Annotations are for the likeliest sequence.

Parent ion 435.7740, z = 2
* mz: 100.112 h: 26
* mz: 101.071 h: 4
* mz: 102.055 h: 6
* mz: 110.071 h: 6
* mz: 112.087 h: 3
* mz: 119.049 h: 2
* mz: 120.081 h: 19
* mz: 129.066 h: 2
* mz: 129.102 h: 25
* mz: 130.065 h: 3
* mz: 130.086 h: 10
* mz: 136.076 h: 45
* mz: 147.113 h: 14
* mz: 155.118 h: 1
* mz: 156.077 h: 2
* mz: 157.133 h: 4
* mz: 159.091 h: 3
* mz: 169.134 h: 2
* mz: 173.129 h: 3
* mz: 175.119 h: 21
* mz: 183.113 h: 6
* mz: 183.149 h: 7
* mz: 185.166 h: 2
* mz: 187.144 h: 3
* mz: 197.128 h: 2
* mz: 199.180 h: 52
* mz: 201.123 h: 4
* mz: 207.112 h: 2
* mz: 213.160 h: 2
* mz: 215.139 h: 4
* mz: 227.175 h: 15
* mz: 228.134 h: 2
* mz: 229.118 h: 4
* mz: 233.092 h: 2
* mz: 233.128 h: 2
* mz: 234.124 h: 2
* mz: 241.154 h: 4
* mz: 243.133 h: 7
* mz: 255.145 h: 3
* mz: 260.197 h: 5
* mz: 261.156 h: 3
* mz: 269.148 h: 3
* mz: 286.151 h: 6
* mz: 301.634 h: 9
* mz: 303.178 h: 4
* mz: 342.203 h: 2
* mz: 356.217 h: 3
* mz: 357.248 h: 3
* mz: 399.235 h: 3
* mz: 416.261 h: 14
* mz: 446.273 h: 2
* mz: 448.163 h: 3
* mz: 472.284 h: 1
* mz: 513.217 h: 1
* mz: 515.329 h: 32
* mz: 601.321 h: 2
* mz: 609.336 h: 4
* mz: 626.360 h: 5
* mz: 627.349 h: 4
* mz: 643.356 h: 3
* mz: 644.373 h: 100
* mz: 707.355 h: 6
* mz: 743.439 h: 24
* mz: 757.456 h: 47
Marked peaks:
- 101.07: imm. Q
- 102.06: imm. E
- 112.09: imm. R-NH3
- 175.12: y1
- 185.17: int(VL-CO)
- 199.18: a2
- 201.12: int(EV-CO)
- 213.16: int(VL)
- 215.14: int(LE-CO)
- 227.18: b2
- 229.12: int(EV)
- 243.13: int(LE)
- 286.15: y2-NH3
- 303.18: y2
- 342.20: int(LEV)
- 356.22: b3
- 399.24: y3-NH3
- 416.26: y3
- 515.33: y4
- 626.36: y5-H2O
- 627.35: y5-NH3
- 644.37: y5
- 757.46: y6
Best match: ILEVLQR [99%]
Chemical formula: C39H71N11O11
Calculated monoisotopic mass: 869.5335 Da
Precursor error: -0.0 ppm
Bonds covered: 6 of 6
Residues whose order the peaks leave open: none

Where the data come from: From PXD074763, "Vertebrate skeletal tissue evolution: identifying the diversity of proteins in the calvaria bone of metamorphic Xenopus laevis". Sample organism: Xenopus laevis. The study characterises the protein composition of calvaria (frontoparietal) bone from metamorphic Xenopus laevis tadpoles, to compare variation between sister proteins produced by gene duplication. Bone matrix proteins were extracted sequentially with guanidine (E1) and then EDTA (E2) and analysed by shotgun proteomics. Recorded for this sample: material: calvaria bone (frontoparietal); time: stage NF60 (metamorphic tadpole). Enzyme used for proteolysis: trypsin. Mass spectrometer: Q Exactive HF-X. Fragment m/z values are singly charged equivalents where a charge could be assigned, and as recorded otherwise.